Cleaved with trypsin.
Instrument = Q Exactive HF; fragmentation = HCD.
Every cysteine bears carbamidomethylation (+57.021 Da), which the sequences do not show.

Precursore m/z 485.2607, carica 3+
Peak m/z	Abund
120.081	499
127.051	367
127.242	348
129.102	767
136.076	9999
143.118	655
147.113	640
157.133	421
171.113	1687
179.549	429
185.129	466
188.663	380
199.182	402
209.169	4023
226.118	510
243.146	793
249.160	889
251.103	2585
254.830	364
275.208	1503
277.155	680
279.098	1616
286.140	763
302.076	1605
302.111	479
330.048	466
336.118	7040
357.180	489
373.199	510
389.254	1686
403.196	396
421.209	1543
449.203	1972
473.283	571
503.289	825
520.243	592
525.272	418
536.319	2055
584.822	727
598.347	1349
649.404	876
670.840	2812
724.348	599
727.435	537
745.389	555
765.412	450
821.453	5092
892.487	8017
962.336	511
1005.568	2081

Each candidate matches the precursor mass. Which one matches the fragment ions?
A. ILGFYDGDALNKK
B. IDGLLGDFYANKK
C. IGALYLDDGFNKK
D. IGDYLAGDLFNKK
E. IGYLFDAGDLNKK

(D)

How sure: firm, 99%
Interpreted peaks:
  147.113 y1 +K
  275.208 y2 +K
  389.254 y3 +N
  536.319 y4 +F
  649.404 y5 +L
  821.453 y7 +GD
  892.487 y8 +A
  1005.568 y9 +L
  503.289 y9(2+)
  584.822 y10(2+) +Y
  670.840 y12(2+) +GD
  171.113 b2 +IG
  286.140 b3 +D
  449.203 b4 +Y
  129.102 y1-18
  143.118 a2
  421.209 a4
  157.133 int(LA-28)
  185.129 int(LA)
  243.146 int(NK)
  249.160 int(YL-28)
  251.103 int(DY-28)
  277.155 int(YL)
  279.098 int(DY)
  336.118 int(GDY)
  357.180 int(LAGD)
  120.081 imm(F)
  136.076 imm(Y)